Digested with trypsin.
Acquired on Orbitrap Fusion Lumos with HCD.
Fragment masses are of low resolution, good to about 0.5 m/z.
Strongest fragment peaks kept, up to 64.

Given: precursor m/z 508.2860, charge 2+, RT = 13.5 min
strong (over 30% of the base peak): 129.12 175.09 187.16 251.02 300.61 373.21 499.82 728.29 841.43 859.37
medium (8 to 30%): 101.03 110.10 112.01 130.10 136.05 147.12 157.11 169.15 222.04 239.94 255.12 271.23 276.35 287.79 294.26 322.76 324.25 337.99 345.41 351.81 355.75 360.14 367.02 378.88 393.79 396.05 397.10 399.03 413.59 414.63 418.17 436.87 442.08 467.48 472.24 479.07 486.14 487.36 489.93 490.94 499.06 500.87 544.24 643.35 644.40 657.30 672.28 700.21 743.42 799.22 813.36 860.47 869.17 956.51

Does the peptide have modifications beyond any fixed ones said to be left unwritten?
No modification to report.

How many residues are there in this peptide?
10 residues long.

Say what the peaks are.
a1 = 129.12; y1-H2O = 157.11; y1 = 175.09; b6++ = 300.61; b3 = 373.21; b4 = 472.24; y5 = 487.36; y6 = 544.24; y7 = 643.35; b7 = 657.30; b8 = 728.29; b9 = 841.43; y9 = 859.37; y9 iso1 = 860.47

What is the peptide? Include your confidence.
RTDVGAGALR [99%]

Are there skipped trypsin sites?
1 left uncut: after R1.

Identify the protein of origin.
TP53-binding protein 1 (TP53BP1, Q12888), residues 1449 to 1458.